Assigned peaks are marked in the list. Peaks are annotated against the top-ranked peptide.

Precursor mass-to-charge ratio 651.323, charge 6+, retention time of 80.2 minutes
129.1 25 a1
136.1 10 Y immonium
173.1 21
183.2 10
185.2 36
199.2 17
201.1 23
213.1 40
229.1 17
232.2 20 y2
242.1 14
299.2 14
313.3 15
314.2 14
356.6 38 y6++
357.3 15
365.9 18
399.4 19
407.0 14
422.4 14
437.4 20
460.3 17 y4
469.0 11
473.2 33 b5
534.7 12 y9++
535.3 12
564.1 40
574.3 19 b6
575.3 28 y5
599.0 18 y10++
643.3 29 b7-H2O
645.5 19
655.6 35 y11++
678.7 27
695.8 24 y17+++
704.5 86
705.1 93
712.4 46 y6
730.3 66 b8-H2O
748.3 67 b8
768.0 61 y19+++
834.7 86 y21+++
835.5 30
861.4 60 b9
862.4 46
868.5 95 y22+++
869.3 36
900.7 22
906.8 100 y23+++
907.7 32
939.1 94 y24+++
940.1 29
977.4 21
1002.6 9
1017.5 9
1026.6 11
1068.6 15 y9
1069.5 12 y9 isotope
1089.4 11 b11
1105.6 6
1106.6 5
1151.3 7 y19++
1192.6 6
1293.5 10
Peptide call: RGSGDTSSLIDPDTSLSELRDIYDLKDQIHDVEGR (prob. 0.99)
PTMs: none; Chemical formula: C163H264N48O63; Theoretical neutral mass: 3901.8930 Da; Intensity explained: 54%; Bond coverage: 17 of 34; Protein: Leucine-rich repeat flightless-interacting protein 2 (Lrrfip2, A0A668KLE1); Residues: 327-361

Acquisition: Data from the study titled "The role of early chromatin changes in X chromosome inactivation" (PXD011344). Biological source: Mus musculus. Sample conditions: strain: TX1072 female embryonic stem cell line or derived clone; material: embryonic stem cell nuclear extract; extract: anti-FLAG immunoprecipitation, on-bead digest. Protein digestion was performed with trypsin. The spectra come from Orbitrap Fusion, and fragmentation was by HCD. The fragment scans are low resolution (about ±0.5 m/z).